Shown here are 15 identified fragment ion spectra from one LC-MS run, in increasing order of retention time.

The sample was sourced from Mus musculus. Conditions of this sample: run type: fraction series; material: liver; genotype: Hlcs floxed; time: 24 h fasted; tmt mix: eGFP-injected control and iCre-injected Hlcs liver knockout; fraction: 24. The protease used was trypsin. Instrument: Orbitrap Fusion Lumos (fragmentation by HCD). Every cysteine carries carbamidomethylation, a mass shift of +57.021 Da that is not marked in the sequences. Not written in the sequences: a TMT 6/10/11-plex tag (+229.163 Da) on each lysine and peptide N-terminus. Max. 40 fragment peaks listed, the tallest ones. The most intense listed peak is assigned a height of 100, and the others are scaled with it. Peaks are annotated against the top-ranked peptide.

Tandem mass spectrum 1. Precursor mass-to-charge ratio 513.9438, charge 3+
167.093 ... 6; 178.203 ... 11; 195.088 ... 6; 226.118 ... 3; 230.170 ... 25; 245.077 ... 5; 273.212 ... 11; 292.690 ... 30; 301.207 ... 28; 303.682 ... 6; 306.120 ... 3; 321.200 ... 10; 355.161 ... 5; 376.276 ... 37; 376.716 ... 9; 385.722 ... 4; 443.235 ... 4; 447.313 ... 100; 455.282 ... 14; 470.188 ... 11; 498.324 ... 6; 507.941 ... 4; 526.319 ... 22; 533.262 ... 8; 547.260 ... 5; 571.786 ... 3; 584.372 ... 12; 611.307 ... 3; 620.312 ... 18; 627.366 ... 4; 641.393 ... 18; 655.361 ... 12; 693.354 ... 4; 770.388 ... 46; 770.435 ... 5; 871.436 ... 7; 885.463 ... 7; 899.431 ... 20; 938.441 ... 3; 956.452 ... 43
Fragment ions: int GH-CO 167.093, int GH 195.088, int PGA 226.118, tag ion 230.170, int ED 245.077, a1 273.212, y3²⁺ 292.690, b1 301.207, y4²⁺ 321.200, int PGAE 355.161, y1 376.276, y5-H2O²⁺ 376.716, y5²⁺ 385.722, y6²⁺ 443.235, y2 447.313, b3 455.282, int PGAED 470.188, a4 498.324, precursor-H2O³⁺ 507.941, b4 526.319, b9²⁺ 547.260, y9²⁺ 571.786, y3 584.372, y10-H2O²⁺ 611.307, y10²⁺ 620.312, a5 627.366, y4 641.393, b5 655.361, b6 770.388, y5 770.435, a7 871.436, y6 885.463, b7 899.431, b8-H2O 938.441, b8 956.452
Peptide call: APGAEDEGHAK
Reliability: 99%
Mods: only the fixed ones; Bond coverage: 10 of 10

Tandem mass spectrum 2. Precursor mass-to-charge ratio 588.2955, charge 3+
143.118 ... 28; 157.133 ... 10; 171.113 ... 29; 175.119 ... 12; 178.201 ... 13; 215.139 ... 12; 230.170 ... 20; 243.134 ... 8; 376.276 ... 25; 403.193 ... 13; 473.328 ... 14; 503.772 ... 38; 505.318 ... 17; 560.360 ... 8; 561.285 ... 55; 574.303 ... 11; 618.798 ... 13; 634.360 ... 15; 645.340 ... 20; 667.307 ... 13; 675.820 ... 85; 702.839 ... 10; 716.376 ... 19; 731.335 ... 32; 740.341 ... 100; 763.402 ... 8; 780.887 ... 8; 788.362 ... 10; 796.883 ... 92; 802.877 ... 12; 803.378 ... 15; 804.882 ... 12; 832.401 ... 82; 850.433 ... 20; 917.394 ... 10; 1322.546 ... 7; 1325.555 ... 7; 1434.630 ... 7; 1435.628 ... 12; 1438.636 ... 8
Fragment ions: y1 175.119, tag ion 230.170, y6²⁺ 403.193, b3 574.303, b4 645.340, y12²⁺ 702.839, b5 716.376, y7-NH3 917.394
Peptide call: ESQAALEERESER
Reliability: 90%
Mods: only the fixed ones; Bond coverage: 6 of 12

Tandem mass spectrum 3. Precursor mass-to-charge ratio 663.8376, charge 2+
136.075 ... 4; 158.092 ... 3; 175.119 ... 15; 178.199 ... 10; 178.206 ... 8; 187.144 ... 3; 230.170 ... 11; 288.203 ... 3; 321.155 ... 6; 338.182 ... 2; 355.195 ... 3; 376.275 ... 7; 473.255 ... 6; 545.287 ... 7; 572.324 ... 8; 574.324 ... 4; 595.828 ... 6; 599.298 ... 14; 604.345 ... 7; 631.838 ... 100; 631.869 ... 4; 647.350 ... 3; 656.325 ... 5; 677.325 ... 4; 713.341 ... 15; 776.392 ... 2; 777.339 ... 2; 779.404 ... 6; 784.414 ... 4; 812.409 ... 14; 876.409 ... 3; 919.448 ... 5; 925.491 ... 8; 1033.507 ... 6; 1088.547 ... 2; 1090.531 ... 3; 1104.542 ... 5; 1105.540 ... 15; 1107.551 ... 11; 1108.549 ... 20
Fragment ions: immonium Y 136.075, y1-NH3 158.092, y1 175.119, tag ion 230.170, y2-NH3 321.155, y2 338.182, b5-CH4SO 599.298, precursor-CH4SO²⁺ 631.838, y5-NH3 647.350, b6-CH4SO 713.341, b6 777.339, y6 779.404, b7-CH4SO 812.409, b7 876.409, b8-CH4SO 925.491
Peptide call: GGGM[+15.9949]DNVLYR
Reliability: 90%
Mods: oxidation on M4; Bond coverage: 5 of 9

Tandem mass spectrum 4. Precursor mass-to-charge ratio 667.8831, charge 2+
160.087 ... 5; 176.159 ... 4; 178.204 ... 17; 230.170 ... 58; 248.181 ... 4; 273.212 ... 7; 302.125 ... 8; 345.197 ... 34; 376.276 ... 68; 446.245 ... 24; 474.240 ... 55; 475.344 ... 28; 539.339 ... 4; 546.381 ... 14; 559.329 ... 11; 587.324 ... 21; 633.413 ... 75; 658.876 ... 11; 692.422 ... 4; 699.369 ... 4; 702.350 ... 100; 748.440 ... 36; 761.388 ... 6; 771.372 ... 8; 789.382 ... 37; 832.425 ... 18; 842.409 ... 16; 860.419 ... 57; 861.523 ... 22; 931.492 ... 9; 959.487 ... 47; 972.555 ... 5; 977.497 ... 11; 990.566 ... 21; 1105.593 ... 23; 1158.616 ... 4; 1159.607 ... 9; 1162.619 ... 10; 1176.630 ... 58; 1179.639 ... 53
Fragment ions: tag ion 230.170, b1 345.197, y1 376.276, a2 446.245, b2 474.240, y2 475.344, y3 546.381, a3 559.329, b3 587.324, y4 633.413, precursor-H2O²⁺ 658.876, b4 702.350, y5 748.440, a5 761.388, b5-H2O 771.372, b5 789.382, a6 832.425, b6-H2O 842.409, b6 860.419, y6 861.523, a7 931.492, b7 959.487, y7-H2O 972.555, y7 990.566
Peptide call: DEIDSAVK
Reliability: 99%
Mods: only the fixed ones; Bond coverage: 7 of 7

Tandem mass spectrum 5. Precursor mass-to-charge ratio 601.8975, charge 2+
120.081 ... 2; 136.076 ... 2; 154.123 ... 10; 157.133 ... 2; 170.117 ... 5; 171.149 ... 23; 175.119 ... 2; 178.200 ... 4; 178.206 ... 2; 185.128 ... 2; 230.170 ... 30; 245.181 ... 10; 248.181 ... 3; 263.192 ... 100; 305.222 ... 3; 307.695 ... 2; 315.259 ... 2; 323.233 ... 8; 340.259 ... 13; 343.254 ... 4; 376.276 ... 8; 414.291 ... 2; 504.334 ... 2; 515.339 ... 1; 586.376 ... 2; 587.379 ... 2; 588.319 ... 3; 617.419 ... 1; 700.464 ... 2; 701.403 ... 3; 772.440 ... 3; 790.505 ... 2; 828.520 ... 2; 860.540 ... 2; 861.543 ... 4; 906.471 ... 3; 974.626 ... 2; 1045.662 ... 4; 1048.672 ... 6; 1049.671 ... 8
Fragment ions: tag ion 230.170, a1 315.259, b1 343.254, y1 376.276, b2 414.291, y2 504.334, b3 515.339, b4 586.376, y3 617.419, y6 860.540
Peptide call: LATALQK
Reliability: 85%
Mods: only the fixed ones; Bond coverage: 6 of 6

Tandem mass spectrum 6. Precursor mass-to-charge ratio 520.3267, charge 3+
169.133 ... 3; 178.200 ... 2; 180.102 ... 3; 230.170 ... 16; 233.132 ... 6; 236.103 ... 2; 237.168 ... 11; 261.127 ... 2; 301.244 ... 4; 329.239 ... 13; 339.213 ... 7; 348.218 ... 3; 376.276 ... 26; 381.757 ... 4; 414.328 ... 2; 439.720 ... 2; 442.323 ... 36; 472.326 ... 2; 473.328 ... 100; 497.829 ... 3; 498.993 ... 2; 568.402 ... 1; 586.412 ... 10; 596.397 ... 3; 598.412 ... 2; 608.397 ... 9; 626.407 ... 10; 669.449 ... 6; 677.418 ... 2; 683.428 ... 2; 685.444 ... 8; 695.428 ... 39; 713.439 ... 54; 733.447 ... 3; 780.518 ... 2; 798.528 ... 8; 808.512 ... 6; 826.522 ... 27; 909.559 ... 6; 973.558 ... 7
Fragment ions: tag ion 230.170, int LM[+15.9949]-CO 233.132, y2²⁺ 237.168, int LM[+15.9949] 261.127, a1 301.244, b1 329.239, y1 376.276, a2 414.328, b2 442.323, y2 473.328, precursor-CH4SO³⁺ 498.993, y3-H2O 568.402, y3 586.412, a4 598.412, b4-H2O 608.397, b4 626.407, y4-CH4SO 669.449, a5 685.444, b5-H2O 695.428, b5 713.439, y4 733.447, a6 798.528, b6-H2O 808.512, b6 826.522, b7-CH4SO 909.559, b7 973.558
Peptide call: VLPSSLM[+15.9949]LPK
Reliability: 99%
Mods: oxidation on M7; Bond coverage: 8 of 9

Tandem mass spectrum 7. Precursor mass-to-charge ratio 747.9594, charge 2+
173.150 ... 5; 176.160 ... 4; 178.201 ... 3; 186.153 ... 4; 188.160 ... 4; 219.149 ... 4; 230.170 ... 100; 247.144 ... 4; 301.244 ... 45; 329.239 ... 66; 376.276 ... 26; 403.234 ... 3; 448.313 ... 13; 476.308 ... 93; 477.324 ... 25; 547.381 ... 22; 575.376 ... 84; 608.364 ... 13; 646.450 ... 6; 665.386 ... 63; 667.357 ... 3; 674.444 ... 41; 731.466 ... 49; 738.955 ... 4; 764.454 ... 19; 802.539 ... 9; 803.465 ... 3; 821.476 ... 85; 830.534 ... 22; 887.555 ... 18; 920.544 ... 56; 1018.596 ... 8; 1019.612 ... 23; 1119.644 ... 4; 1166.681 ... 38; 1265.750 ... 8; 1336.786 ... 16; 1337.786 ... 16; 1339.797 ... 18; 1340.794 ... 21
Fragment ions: int FV-CO 219.149, tag ion 230.170, int FV 247.144, a1 301.244, b1 329.239, y1 376.276, int FVVG 403.234, a2 448.313, b2 476.308, y2 477.324, a3 547.381, b3 575.376, y3 608.364, a4 646.450, y4 665.386, b4 674.444, b5 731.466, precursor-H2O²⁺ 738.955, y5 764.454, a6 802.539, y6-H2O 803.465, y6 821.476, b6 830.534, b7 887.555, y7 920.544, b8 1018.596, y8 1019.612, b9 1119.644, y9 1166.681
Peptide call: VFVVGVGMTK
Reliability: 99%
Mods: only the fixed ones; Bond coverage: 9 of 9

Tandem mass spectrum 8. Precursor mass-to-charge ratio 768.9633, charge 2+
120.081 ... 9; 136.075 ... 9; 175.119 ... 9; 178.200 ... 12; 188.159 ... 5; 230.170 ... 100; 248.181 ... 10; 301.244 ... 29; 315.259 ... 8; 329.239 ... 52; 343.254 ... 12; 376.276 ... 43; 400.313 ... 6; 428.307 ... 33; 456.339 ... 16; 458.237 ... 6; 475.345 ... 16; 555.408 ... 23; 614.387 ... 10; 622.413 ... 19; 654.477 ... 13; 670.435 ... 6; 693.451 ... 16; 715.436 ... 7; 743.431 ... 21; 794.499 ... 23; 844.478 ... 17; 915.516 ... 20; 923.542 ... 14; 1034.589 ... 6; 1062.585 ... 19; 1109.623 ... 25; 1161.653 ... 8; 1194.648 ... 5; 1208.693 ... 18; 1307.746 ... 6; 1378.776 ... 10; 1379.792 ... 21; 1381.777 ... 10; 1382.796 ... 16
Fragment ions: immonium F 120.081, tag ion 230.170, a1 301.244, b1 329.239, y1 376.276, a2 400.313, b2 428.307, y2 475.345, b3 614.387, y3 622.413, y4 693.451, a4 715.436, b4 743.431, y5 794.499, b5 844.478, b6 915.516, y6 923.542, a7 1034.589, b7 1062.585, y7 1109.623, b8 1161.653, y8 1208.693
Peptide call: VVWETAFVK
Reliability: 99%
Mods: only the fixed ones; Bond coverage: 8 of 8

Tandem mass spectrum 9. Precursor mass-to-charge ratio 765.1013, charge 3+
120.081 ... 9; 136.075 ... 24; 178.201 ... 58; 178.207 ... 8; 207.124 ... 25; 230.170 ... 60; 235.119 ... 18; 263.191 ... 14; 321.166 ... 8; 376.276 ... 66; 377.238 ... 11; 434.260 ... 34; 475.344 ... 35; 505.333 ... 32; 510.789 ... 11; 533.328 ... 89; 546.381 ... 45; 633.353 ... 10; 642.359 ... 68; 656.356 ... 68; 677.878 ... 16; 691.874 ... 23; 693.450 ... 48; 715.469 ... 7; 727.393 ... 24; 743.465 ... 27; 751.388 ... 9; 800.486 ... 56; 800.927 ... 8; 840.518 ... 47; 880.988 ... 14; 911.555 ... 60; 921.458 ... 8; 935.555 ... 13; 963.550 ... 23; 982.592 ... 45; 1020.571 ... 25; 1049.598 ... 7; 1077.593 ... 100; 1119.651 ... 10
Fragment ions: immonium F 120.081, immonium Y 136.075, int PH-CO 207.124, tag ion 230.170, int PH 235.119, y1 376.276, b1 377.238, b2 434.260, y2 475.344, a3 505.333, b3 533.328, y3 546.381, b11²⁺ 656.356, b12²⁺ 691.874, y4 693.450, a5 715.469, b13²⁺ 727.393, b5 743.465, b6 800.486, b14²⁺ 800.927, y5 840.518, y15²⁺ 880.988, y6 911.555, a7 935.555, b7 963.550, y7 982.592, b8 1020.571, a9 1049.598, b9 1077.593, y8 1119.651
Peptide call: FGVPLGYGGPHAAFFAVK
Reliability: 99%
Mods: only the fixed ones; Bond coverage: 16 of 17

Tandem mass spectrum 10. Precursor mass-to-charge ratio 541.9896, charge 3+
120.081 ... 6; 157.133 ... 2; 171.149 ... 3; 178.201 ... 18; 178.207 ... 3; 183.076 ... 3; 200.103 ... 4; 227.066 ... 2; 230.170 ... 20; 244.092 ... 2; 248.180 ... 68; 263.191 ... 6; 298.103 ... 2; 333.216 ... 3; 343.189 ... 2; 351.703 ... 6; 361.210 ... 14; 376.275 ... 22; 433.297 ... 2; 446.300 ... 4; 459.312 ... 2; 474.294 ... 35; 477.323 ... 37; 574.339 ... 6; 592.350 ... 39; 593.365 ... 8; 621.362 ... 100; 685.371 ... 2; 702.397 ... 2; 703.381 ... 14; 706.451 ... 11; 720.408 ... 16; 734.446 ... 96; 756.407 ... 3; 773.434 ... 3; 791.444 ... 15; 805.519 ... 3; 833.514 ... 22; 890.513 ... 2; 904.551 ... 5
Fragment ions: immonium F 120.081, int AQ 200.103, tag ion 230.170, int QD 244.092, a1 333.216, y4-H2O²⁺ 351.703, b1 361.210, y1 376.275, a2 446.300, y2-H2O 459.312, b2 474.294, y2 477.323, y3-H2O 574.339, y3 592.350, a3 593.365, b3 621.362, y4-H2O 702.397, y4-NH3 703.381, a4 706.451, y4 720.408, b4 734.446, y5-H2O 773.434, y5 791.444, a5 805.519, b5 833.514, y6 890.513, b6 904.551
Peptide call: MLFLVAQDTK
Reliability: 99%
Mods: only the fixed ones; Bond coverage: 9 of 9

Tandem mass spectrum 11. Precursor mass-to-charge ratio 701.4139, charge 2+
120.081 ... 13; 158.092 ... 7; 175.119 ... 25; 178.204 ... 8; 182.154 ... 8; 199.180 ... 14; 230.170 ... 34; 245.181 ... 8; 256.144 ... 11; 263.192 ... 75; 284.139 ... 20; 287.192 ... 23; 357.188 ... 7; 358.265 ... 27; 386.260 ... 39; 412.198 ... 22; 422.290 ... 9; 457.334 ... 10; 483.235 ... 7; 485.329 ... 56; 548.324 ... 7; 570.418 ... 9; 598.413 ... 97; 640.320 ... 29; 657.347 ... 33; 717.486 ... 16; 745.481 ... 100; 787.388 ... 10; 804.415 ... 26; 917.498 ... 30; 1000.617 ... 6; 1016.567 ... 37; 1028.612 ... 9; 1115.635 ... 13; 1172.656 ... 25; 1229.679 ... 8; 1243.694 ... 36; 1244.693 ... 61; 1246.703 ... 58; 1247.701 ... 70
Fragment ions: immonium F 120.081, y1-NH3 158.092, y1 175.119, tag ion 230.170, int PW-CO 256.144, int PW 284.139, b1 287.192, y3-NH3 357.188, a2 358.265, b2 386.260, int PWQ 412.198, a3 457.334, int PWQA 483.235, b3 485.329, a4 570.418, b4 598.413, y5-NH3 640.320, y5 657.347, a5 717.486, b5 745.481, y6-NH3 787.388, y6 804.415, y7 917.498, a7 1000.617, y8 1016.567, b7 1028.612, y9 1115.635
Peptide call: GVVLFPWQAR
Reliability: 99%
Mods: only the fixed ones; Bond coverage: 7 of 9

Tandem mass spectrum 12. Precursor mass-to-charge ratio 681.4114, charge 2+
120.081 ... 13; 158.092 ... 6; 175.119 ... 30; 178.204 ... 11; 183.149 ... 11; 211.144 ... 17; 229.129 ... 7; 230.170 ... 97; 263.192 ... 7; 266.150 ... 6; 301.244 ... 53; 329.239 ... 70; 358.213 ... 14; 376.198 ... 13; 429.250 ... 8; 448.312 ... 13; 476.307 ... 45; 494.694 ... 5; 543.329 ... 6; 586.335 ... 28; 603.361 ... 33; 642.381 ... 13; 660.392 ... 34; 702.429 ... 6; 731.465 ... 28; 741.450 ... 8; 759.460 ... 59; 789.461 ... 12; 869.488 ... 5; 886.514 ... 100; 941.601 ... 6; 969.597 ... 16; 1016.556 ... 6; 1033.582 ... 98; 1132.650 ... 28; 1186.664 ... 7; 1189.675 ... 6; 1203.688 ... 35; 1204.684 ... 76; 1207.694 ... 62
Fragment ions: immonium F 120.081, y1-NH3 158.092, y1 175.119, int PL-CO 183.149, int PL 211.144, y2-NH3 229.129, tag ion 230.170, a1 301.244, b1 329.239, int PLF 358.213, y3-NH3 376.198, int PLFA 429.250, a2 448.312, b2 476.307, y5-NH3 586.335, y5 603.361, b4-H2O 642.381, b4 660.392, y6 702.429, a5 731.465, b5-H2O 741.450, b5 759.460, y7 789.461, y8-NH3 869.488, y8 886.514, a7 941.601, b7 969.597, y9-NH3 1016.556, y9 1033.582
Peptide call: VFPSVPLFAR
Reliability: 99%
Mods: only the fixed ones; Bond coverage: 7 of 9

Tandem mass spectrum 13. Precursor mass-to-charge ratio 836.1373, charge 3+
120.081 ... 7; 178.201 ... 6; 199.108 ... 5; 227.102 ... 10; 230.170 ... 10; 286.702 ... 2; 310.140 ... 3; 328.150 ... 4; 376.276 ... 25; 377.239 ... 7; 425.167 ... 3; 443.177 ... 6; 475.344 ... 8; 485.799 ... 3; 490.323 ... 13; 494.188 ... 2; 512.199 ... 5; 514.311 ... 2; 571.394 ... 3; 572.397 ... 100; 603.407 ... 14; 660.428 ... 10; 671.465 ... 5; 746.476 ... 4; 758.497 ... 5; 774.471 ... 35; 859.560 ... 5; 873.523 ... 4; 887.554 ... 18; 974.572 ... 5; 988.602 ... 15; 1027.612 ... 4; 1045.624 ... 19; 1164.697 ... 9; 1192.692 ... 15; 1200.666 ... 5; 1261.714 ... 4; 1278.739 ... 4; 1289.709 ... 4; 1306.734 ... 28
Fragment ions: immonium F 120.081, int PE-CO 199.108, int PE 227.102, tag ion 230.170, y3²⁺ 286.702, int PET-H2O 310.140, int PET 328.150, y1 376.276, b1 377.239, int PETD 443.177, y2 475.344, b2 490.323, y3 572.397, b3 603.407, b4 660.428, y4 671.465, a5 746.476, y5 758.497, b5 774.471, a6 859.560, y6 873.523, b6 887.554, y7 974.572, b7 988.602, b8-H2O 1027.612, b8 1045.624, a9 1164.697, b9 1192.692, y9 1200.666, a10 1278.739, b10-NH3 1289.709, b10 1306.734
Peptide call: FLLGNLTGFNPETDSVPVK
Reliability: 99%
Mods: only the fixed ones; Bond coverage: 17 of 18

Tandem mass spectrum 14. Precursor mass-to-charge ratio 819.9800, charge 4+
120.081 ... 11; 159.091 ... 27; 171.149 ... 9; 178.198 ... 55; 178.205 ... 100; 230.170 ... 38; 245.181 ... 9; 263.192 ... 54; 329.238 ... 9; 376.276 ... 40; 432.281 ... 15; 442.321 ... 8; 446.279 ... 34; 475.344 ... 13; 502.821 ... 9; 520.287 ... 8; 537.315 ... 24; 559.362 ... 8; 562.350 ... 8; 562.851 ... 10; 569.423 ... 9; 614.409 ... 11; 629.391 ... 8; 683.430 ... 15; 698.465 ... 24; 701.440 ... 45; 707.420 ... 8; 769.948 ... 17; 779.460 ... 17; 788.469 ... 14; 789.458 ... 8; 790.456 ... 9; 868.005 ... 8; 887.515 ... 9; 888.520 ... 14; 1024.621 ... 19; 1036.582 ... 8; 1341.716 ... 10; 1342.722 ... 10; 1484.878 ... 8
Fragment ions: immonium F 120.081, tag ion 230.170, y1 376.276, y2 475.344, b3 569.423, y4-H2O 683.430, b4 698.465, y4 701.440, y5 788.469, b8 1024.621
Peptide call: LLIEPTAGVALAAVLSQHFQTVSPEVK
Reliability: 90%
Mods: only the fixed ones; Bond coverage: 7 of 26

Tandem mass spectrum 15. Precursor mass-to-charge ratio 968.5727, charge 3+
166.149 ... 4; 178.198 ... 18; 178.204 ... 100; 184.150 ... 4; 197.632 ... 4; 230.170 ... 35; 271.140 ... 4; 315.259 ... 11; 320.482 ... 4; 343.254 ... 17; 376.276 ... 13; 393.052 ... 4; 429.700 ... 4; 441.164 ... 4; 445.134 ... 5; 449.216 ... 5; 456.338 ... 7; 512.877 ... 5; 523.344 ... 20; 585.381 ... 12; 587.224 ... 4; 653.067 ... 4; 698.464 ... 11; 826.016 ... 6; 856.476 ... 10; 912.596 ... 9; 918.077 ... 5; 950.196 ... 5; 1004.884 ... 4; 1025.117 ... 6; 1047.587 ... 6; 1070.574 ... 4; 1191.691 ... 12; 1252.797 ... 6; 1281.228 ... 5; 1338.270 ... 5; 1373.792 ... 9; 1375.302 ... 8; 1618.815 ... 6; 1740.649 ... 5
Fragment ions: tag ion 230.170, a1 315.259, b1 343.254, y1 376.276, b2 456.338, y2 523.344, b3 585.381, b4 698.464, y5 856.476, b6 912.596, y7 1070.574, y21²⁺ 1281.228
Peptide call: ILELLTVTRPNAVALVDAFDFK
Reliability: 90%
Mods: only the fixed ones; Bond coverage: 9 of 21